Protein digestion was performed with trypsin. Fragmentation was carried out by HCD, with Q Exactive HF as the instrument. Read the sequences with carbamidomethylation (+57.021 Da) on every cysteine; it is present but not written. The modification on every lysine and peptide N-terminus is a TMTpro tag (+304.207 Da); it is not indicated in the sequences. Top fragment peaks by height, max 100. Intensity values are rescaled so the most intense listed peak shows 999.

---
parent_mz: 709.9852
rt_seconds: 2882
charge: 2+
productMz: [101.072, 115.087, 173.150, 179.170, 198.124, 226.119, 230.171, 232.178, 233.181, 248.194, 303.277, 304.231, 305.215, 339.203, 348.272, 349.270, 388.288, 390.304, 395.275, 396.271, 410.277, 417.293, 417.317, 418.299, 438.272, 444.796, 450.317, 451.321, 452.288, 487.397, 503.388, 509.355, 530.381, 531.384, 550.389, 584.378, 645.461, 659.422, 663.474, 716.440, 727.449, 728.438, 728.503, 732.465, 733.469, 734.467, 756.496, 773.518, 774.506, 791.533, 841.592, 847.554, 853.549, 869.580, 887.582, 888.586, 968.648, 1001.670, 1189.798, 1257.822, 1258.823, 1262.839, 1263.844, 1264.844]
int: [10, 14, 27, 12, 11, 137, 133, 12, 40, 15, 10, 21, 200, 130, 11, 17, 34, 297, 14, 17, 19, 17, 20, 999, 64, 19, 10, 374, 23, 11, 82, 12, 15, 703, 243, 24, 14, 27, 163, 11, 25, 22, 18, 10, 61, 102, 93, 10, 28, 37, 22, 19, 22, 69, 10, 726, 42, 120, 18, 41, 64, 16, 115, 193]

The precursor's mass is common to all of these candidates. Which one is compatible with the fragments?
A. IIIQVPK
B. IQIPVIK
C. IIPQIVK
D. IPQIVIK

Candidate C, IIPQIVK. Matched fragment ions of the b and y series: 7 for A, 6 for B, 13 for C and 6 for D.

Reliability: very strong
Peak identities:
101.07,Imm-Q
198.12,internal-PQ-CO
226.12,internal-PQ
305.22,tag ion
339.20,internal-IPQ
390.30,a1+
396.27,y4++
418.30,b1+
438.27,internal-PQIV
444.80,y5++
451.32,y1+
452.29,internal-IPQI
503.39,a2+
531.38,b2+
550.39,y2+
645.46,y3-H2O+
663.47,y3+
728.50,a4+
756.50,b4+
773.52,y4-H2O+
774.51,y4-NH3+
791.53,y4+
869.58,b5+
888.59,y5+
968.65,b6+
1001.67,y6+